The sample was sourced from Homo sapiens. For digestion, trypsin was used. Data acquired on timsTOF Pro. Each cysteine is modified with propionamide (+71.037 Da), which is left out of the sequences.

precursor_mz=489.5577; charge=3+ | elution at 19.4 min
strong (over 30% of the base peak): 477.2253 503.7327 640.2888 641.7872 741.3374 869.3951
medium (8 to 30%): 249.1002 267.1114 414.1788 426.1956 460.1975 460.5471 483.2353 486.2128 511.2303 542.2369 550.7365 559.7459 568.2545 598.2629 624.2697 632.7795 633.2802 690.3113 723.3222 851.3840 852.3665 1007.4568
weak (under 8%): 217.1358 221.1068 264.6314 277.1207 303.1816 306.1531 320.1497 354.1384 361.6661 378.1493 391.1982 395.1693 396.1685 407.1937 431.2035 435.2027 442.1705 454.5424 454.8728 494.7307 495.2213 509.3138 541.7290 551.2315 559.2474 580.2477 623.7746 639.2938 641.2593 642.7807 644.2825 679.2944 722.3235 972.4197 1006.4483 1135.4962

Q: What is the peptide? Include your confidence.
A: SPFEHQTYCQR
Confidence: 0.99

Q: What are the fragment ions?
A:
m/z 249.10: internal-EH-H2O
m/z 267.11: internal-EH
m/z 277.12: internal-FE
m/z 303.18: y2
m/z 395.17: internal-EHQ
m/z 396.17: internal-FEH-H2O
m/z 414.18: internal-FEH
m/z 426.20: y6-H2O++
m/z 435.20: y6++
m/z 460.20: y3-NH3
m/z 460.55: y10+++
m/z 477.23: y3
m/z 494.73: y7-H2O++
m/z 495.22: y7-NH3++
m/z 503.73: y7++
m/z 511.23: internal-PFEH
m/z 542.24: internal-FEHQ
m/z 559.25: y8-H2O++
m/z 559.75: y8-NH3++
m/z 568.25: y8++
m/z 580.25: b5-H2O
m/z 598.26: b5
m/z 632.78: y9-H2O++
m/z 633.28: y9-NH3++
m/z 639.29: internal-PFEHQ
m/z 640.29: y4
m/z 641.79: y9++
m/z 690.31: y10++
m/z 723.32: y5-H2O
m/z 741.34: y5
m/z 851.38: y6-H2O
m/z 852.37: y6-NH3
m/z 869.40: y6
m/z 972.42: b8-H2O
m/z 1006.45: y7
m/z 1135.50: y8